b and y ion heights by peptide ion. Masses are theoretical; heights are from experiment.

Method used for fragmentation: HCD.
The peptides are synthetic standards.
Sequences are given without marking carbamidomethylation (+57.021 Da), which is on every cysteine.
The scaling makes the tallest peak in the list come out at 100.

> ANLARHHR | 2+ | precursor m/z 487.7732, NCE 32
#1 175.119 / 100 [y1]
#2 186.087 / 31 [b2]
#3 299.171 / 11 [b3]
#4 303.173 / 2 [y4^2+]
#5 312.178 / 14 [y2]
#6 338.691 / 3 [y5^2+]
#7 370.208 / 3 [b4]
#8 395.233 / 10 [y6^2+]
#9 400.717 / 7 [b7^2+]
#10 449.237 / 34 [y3]
#11 452.255 / 2 [y7^2+]
#12 526.310 / 18 [b5]
#13 663.369 / 21 [b6]
#14 676.375 / 2 [y5]
#15 800.427 / 59 [b7]

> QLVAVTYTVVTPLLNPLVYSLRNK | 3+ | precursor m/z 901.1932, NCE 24
#1 242.150 / 26 [b2]
#2 261.156 / 2 [y2]
#3 341.218 / 23 [b3]
#4 412.255 / 19 [b4]
#5 511.324 / 14 [b5]
#6 545.324 / 7 [y9^2+]
#7 612.372 / 6 [b6]
#8 763.956 / 30 [y13^2+]
#9 775.435 / 3 [b7]
#10 780.436 / 6 [y6]
#11 814.480 / 30 [y14^2+]
#12 864.014 / 40 [y15^2+]
#13 876.483 / 6 [b8]
#14 913.549 / 25 [y16^2+]
#15 964.072 / 56 [y17^2+]
#16 1045.604 / 46 [y18^2+]
#17 1089.641 / 14 [y9]
#18 1096.128 / 100 [y19^2+]
#19 1145.662 / 30 [y20^2+]
#20 1181.181 / 44 [y21^2+]
#21 1203.684 / 6 [y10]
#22 1230.715 / 37 [y22^2+]
#23 1526.905 / 13 [y13]
#24 1627.953 / 5 [y14]

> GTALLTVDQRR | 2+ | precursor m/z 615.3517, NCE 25
#1 159.076 / 2 [b2]
#2 175.119 / 22 [y1]
#3 230.114 / 11 [b3]
#4 331.220 / 2 [y2]
#5 337.191 / 2 [y5^2+]
#6 343.198 / 21 [b4]
#7 387.714 / 6 [y6^2+]
#8 444.257 / 9 [y7^2+]
#9 456.282 / 19 [b5]
#10 459.279 / 100 [y3]
#11 500.799 / 7 [y8^2+]
#12 528.296 / 2 [b10^2+]
#13 536.317 / 10 [y9^2+]
#14 557.329 / 10 [b6]
#15 574.306 / 11 [y4]
#16 586.841 / 2 [y10^2+]
#17 656.398 / 5 [b7]
#18 673.374 / 3 [y5]
#19 771.425 / 25 [b8]
#20 774.422 / 9 [y6]
#21 887.506 / 6 [y7]
#22 1055.584 / 14 [b10]

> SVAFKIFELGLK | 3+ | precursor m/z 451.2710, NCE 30
#1 147.113 / 7 [y1]
#2 159.113 / 100 [y3^2+]
#3 187.108 / 16 [b2]
#4 258.145 / 2 [b3]
#5 260.197 / 3 [y2]
#6 317.218 / 7 [y3]
#7 430.302 / 9 [y4]
#8 474.300 / 22 [y8^2+]
#9 518.297 / 1 [b9^2+]
#10 533.308 / 1 [b5]
#11 547.834 / 7 [y9^2+]
#12 559.345 / 6 [y5]
#13 583.353 / 20 [y10^2+]
#14 632.887 / 1 [y11^2+]
#15 646.392 / 1 [b6]
#16 706.413 / 30 [y6]
#17 819.497 / 35 [y7]
#18 947.592 / 13 [y8]

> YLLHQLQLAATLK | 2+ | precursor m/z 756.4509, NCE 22
#1 147.113 / 8 [y1]
#2 260.197 / 7 [y2]
#3 277.155 / 16 [b2]
#4 361.245 / 17 [y3]
#5 390.239 / 6 [b3]
#6 432.282 / 14 [y4]
#7 503.319 / 11 [y5]
#8 527.298 / 34 [b4]
#9 540.814 / 4 [b9^2+]
#10 561.835 / 100 [y10^2+]
#11 576.332 / 4 [b10^2+]
#12 616.403 / 7 [y6]
#13 618.377 / 88 [y11^2+]
#14 626.856 / 11 [b11^2+]
#15 655.356 / 24 [b5]
#16 674.919 / 13 [y12^2+]
#17 683.398 / 3 [b12^2+]
#18 744.461 / 17 [y7]
#19 768.440 / 17 [b6]
#20 857.545 / 28 [y8]
#21 896.499 / 8 [b7]
#22 985.604 / 46 [y9]
#23 1009.583 / 10 [b8]
#24 1080.620 / 12 [b9]
#25 1122.663 / 25 [y10]
#26 1151.657 / 11 [b10]
#27 1235.747 / 10 [y11]
#28 1252.705 / 7 [b11]

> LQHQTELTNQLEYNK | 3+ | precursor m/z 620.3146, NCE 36
#1 147.113 / 35 [y1]
#2 242.150 / 21 [b2]
#3 261.156 / 87 [y2]
#4 304.661 / 7 [b5^2+]
#5 333.676 / 2 [y5^2+]
#6 369.182 / 16 [b6^2+]
#7 379.209 / 54 [b3]
#8 424.219 / 100 [y3]
#9 425.725 / 4 [b7^2+]
#10 454.727 / 1 [y7^2+]
#11 476.248 / 6 [b8^2+]
#12 507.267 / 40 [b4]
#13 533.270 / 8 [b9^2+]
#14 553.262 / 93 [y4]
#15 597.299 / 7 [b10^2+]
#16 608.315 / 31 [b5]
#17 626.314 / 4 [y10^2+]
#18 666.346 / 83 [y5]
#19 737.358 / 91 [b6]
#20 794.404 / 23 [y6]
#21 850.442 / 32 [b7]
#22 908.447 / 34 [y7]
#23 951.489 / 10 [b8]
#24 1009.495 / 14 [y8]
#25 1065.532 / 5 [b9]
#26 1122.579 / 2 [y9]
#27 1193.591 / 3 [b10]

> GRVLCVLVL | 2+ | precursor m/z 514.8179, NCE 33
#1 132.102 / 40 [y1]
#2 231.170 / 25 [y2]
#3 293.660 / 15 [b5^2+]
#4 343.194 / 15 [b6^2+]
#5 399.736 / 6 [b7^2+]
#6 426.282 / 3 [b4]
#7 586.313 / 22 [b5]
#8 685.381 / 84 [b6]
#9 798.465 / 100 [b7]
#10 815.506 / 6 [y7]
#11 897.534 / 15 [b8]

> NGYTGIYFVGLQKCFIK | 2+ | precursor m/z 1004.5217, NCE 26
#1 147.113 / 13 [y1]
#2 172.072 / 12 [b2]
#3 335.135 / 17 [b3]
#4 606.288 / 14 [b6]
#5 695.391 / 11 [y5]
#6 701.881 / 20 [y11^2+]
#7 769.352 / 19 [b7]
#8 786.934 / 13 [y13^2+]
#9 823.449 / 14 [y6]
#10 837.458 / 51 [y14^2+]
#11 918.990 / 19 [y15^2+]
#12 993.555 / 48 [y8]
#13 1092.623 / 30 [y9]
#14 1239.692 / 46 [y10]
#15 1402.755 / 100 [y11]
#16 1572.861 / 26 [y13]
#17 1673.908 / 27 [y14]

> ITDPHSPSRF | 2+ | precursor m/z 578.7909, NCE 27
#1 166.086 / 12 [y1]
#2 215.139 / 3 [b2]
#3 330.166 / 3 [b3]
#4 365.685 / 18 [y6^2+]
#5 414.212 / 100 [y7^2+]
#6 471.725 / 18 [y8^2+]
#7 496.251 / 4 [b9^2+]
#8 506.272 / 15 [y4]
#9 522.249 / 22 [y9^2+]
#10 564.278 / 5 [b5]
#11 593.304 / 24 [y5]
#12 651.310 / 5 [b6]
#13 730.363 / 8 [y6]
#14 827.416 / 27 [y7]
#15 942.443 / 10 [y8]
#16 1043.490 / 4 [y9]